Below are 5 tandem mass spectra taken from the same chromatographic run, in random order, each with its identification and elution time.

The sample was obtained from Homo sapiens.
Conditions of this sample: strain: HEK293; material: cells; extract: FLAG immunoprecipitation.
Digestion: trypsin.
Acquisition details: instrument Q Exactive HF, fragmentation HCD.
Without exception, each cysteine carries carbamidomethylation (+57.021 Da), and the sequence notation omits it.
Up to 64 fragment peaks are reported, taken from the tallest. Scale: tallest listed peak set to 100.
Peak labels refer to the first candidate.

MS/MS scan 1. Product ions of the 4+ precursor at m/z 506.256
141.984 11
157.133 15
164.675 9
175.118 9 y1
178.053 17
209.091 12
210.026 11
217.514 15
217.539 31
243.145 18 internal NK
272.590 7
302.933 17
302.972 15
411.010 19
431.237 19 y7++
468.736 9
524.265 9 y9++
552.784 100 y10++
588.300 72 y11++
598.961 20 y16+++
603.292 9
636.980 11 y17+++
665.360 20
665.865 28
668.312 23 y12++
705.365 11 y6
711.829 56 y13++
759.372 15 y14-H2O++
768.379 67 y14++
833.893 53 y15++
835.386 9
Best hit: INKMLSCAGADRLQTGMR
P(correct): 0.99
Retention time: 47.4 min

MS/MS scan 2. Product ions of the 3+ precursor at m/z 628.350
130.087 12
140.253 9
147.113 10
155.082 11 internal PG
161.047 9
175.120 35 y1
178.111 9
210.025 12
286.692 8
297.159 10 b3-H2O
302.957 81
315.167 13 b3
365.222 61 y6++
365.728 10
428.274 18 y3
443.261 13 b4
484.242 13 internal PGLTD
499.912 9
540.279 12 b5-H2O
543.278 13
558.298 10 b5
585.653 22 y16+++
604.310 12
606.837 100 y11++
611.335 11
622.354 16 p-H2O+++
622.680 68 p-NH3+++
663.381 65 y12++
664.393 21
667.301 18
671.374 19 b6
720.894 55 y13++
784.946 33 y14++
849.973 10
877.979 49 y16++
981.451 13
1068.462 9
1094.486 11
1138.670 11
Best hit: KGEKDIPGLTDTTVPRR
P(correct): 0.99
Retention time: 42.0 min

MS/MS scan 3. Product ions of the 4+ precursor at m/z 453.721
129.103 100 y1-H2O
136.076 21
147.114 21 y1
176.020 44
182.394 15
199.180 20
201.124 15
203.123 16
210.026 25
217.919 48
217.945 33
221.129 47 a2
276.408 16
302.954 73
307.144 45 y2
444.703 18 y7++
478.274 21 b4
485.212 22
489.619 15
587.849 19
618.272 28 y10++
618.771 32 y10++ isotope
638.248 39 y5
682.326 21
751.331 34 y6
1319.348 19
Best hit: TFKTVFAEHISDECK
P(correct): 0.99
Retention time: 49.2 min

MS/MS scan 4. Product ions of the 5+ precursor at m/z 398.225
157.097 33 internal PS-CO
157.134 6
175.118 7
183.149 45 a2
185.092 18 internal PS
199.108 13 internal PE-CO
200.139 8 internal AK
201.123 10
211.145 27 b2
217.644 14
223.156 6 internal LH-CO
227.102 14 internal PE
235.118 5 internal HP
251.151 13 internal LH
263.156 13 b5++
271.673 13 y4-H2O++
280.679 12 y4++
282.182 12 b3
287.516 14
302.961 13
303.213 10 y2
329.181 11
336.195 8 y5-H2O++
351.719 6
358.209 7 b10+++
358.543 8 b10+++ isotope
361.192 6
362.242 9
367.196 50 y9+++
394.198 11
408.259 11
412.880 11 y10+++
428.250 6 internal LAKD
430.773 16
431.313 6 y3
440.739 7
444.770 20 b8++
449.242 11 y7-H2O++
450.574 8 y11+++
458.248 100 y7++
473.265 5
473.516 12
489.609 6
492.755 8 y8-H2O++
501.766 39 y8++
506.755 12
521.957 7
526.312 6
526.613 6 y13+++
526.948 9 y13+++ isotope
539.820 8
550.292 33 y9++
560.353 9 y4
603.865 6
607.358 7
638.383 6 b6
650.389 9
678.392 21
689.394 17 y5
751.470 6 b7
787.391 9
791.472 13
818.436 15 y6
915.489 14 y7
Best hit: PLAKDLLHPSPEEEKRK
P(correct): 0.99
Retention time: 37.5 min

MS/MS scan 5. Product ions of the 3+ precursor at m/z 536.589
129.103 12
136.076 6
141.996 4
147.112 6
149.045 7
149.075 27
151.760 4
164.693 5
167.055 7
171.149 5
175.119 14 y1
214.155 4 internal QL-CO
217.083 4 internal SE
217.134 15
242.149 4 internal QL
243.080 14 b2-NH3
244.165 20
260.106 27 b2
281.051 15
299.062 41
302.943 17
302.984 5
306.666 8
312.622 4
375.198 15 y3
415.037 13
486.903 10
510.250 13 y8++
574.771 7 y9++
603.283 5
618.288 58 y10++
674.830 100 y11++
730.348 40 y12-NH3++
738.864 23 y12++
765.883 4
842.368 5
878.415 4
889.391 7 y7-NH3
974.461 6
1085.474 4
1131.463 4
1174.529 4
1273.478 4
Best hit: MQLSEIMERDAER
P(correct): 0.99
Retention time: 55.2 min